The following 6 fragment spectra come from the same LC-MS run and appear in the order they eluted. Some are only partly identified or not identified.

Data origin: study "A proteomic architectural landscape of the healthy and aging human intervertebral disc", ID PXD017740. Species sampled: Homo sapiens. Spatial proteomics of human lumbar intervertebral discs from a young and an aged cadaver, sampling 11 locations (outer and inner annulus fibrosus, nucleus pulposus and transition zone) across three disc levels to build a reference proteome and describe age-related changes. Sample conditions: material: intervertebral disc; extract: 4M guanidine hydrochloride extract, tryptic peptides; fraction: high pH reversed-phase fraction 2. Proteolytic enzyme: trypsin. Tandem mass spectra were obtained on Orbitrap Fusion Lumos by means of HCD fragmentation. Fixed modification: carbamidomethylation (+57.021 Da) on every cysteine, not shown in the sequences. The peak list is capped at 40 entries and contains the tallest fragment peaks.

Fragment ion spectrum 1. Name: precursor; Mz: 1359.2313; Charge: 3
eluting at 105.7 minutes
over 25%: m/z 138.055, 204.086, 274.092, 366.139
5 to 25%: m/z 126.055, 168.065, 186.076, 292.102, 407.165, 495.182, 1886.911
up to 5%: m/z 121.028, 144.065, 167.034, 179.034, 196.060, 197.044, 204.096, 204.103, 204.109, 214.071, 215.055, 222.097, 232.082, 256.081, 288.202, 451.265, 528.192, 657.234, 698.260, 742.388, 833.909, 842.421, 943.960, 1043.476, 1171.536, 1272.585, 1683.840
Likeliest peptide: LANLTQGEDQYYLR carrying about 2392 Da of N-glycan of unsettled composition
Probability: 0.90
Identified fragments:
204.086  ox HexNAc
274.092  ox NeuAc-H2O
366.139  ox HexHexNAc
138.055  ox HexNAc fragment
168.065  ox HexNAc-2H2O
186.076  ox HexNAc-H2O
292.102  ox NeuAc
1886.911  Y1
657.234  ox HexHexNAcNeuAc
528.192  ox Hex2HexNAc
144.065  ox HexNAc fragment
1043.476  y8
943.960  Y1++
1272.585  y10
742.388  y5
1683.840  Y0
842.421  Y0++
1171.536  y9
451.265  y3
288.202  y2

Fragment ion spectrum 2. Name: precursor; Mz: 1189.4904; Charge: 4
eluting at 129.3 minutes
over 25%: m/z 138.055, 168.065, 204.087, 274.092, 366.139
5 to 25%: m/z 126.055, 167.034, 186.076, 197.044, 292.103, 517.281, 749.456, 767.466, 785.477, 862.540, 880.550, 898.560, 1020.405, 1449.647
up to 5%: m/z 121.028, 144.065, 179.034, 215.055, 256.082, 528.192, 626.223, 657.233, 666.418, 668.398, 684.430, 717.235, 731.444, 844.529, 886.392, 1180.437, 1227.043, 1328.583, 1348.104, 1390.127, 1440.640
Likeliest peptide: unknown

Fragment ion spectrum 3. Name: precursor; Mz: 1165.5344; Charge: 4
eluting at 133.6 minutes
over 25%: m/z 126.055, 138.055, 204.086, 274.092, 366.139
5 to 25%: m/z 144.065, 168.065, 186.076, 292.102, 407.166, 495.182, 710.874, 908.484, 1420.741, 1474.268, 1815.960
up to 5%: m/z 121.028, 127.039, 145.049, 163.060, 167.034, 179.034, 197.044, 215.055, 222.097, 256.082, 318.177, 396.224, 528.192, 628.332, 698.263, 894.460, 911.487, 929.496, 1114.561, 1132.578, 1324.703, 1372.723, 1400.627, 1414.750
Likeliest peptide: unidentified

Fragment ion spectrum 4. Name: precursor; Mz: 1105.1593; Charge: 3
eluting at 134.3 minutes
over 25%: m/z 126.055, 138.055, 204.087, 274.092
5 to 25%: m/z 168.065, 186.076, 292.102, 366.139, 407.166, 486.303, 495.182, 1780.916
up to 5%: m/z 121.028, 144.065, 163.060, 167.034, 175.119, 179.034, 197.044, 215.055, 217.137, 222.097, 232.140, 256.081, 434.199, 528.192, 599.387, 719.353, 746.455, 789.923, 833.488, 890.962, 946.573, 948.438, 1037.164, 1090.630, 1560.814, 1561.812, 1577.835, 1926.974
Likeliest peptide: MIEN(HexNAc4Hex3Fuc1NeuAc1)GSLSFLPTLR
Probability: 0.90
Identified fragments:
204.087  ox HexNAc
274.092  ox NeuAc-H2O
138.055  ox HexNAc fragment
186.076  ox HexNAc-H2O
168.065  ox HexNAc-2H2O
486.303  y4
366.139  ox HexHexNAc
1780.916  Y1
292.102  ox NeuAc
144.065  ox HexNAc fragment
833.488  y7
528.192  ox Hex2HexNAc
1577.835  Y0
599.387  y5
1926.974  Y1+Fuc
946.573  y8
890.962  Y1++
746.455  y6
175.119  y1
217.137  a2
1090.630  y10

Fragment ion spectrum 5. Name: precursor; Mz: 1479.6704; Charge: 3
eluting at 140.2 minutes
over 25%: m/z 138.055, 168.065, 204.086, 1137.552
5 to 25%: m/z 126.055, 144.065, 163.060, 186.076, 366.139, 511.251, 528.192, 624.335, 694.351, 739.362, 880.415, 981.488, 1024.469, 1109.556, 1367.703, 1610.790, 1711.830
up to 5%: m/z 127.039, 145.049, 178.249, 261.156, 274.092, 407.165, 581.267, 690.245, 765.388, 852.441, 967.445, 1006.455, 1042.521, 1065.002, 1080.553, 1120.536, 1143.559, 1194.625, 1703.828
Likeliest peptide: not identified

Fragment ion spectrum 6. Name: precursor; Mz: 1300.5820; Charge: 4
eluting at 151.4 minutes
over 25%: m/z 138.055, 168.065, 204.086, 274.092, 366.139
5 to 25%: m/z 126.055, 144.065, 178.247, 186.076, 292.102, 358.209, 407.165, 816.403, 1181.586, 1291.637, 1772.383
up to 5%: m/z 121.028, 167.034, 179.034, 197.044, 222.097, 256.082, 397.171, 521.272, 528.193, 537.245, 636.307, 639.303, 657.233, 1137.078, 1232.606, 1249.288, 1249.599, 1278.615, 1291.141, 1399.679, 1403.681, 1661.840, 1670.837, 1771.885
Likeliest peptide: not identified